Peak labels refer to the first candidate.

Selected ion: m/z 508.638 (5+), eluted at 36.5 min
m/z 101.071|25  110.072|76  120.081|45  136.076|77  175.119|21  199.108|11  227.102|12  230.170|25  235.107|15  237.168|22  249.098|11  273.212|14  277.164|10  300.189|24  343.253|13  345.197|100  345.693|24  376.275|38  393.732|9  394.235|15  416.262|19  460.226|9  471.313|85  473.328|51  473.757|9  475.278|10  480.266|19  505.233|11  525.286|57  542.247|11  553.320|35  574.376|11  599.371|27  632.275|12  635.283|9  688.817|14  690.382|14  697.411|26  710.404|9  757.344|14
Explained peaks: {"y1 +R": 175.12, "y3 +QL": 416.26, "y4 +H": 553.32, "y4^2": 277.16, "y5 +H": 690.38, "y5^2": 345.69, "y7^2 +ND": 460.23, "y10^2 +DND": 632.28, "y11^2 +L": 688.82, "y12^2 +H": 757.34, "y12^3": 505.23, "y15^3 +DFQ": 635.28, "b1 +[+229.1629]-D": 345.20, "a2": 480.27, "Imm-Q": 101.07, "Imm-H": 110.07, "Imm-F": 120.08, "Imm-Y": 136.08, "intact tag": 230.17}
Assignment: [+229.1629]-DYQDFQHLDNDNDHHQLR
Estimated confidence: 99%
Other contenders: -
PTMs: a TMT 6/10/11-plex tag on the N-terminus
Monoisotopic mass: 2538.1475 Da
Cleavages seen: 10 of 17
Taxon: Mus musculus
Measured neutral mass: 2538.154 Da
Order not shown by the fragments: Y2-Q3, D4-Q6, D9-D11, N12-D13, Q16-L17

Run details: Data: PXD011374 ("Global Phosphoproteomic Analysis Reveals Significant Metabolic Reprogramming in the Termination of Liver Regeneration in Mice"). Species: Mus musculus. The study maps protein phosphorylation in mouse liver at day 5 after partial hepatectomy, the termination phase of liver regeneration. It compares this with control liver. Samples were TMT-labelled and pooled, fractionated by high-pH reverse-phase chromatography, and phosphopeptides were enriched before LC-MS/MS. Liver lysed in 8 M urea, reduced, alkylated and trypsin-digested. Peptides TMT-labelled and pooled, fractionated by high-pH reverse-phase HPLC into 12 fractions, IMAC phosphopeptide enrichment, then LC-MS/MS on a Q Exactive Plus. Sample details: material: liver; extract: phosphopeptides (IMAC enrichment). Cleaved with trypsin. Instrument = Q Exactive Plus; fragmentation = HCD.